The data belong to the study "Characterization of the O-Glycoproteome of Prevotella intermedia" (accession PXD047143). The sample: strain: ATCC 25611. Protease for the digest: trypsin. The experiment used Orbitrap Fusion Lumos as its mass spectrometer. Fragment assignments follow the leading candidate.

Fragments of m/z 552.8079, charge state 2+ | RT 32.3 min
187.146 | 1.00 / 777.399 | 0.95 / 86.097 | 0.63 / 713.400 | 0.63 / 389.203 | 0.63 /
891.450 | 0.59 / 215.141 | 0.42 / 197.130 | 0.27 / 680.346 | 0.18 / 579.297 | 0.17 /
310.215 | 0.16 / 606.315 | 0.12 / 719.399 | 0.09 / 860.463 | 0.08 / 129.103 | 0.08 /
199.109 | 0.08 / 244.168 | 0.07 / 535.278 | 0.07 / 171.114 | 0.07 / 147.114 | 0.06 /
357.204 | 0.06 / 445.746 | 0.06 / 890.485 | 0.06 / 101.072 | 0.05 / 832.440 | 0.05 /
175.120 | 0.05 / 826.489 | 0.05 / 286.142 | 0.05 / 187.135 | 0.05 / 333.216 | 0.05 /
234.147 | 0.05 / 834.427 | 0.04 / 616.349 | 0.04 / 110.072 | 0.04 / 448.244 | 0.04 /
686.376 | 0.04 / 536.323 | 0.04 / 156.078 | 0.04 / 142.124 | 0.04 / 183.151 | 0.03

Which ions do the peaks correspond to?
- imm L/I, 86.097
- internal-PT-CO, 171.114
- y1, 175.120
- a2, 187.146
- b2-H2O, 197.130
- internal-PT, 199.109
- b2, 215.141
- internal-PTS, 286.142
- b3-H2O, 310.215
- y7-CH4SO²⁺, 357.204
- y7²⁺, 389.203
- y8²⁺, 445.746
- y5, 579.297
- y6-CH4SO, 616.349
- y6, 680.346
- y7-CH4SO, 713.400
- y7, 777.399
- y8-CH4SO, 826.489
- y8, 890.485

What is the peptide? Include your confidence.
LTIPTSVM(ox)AR [0.99]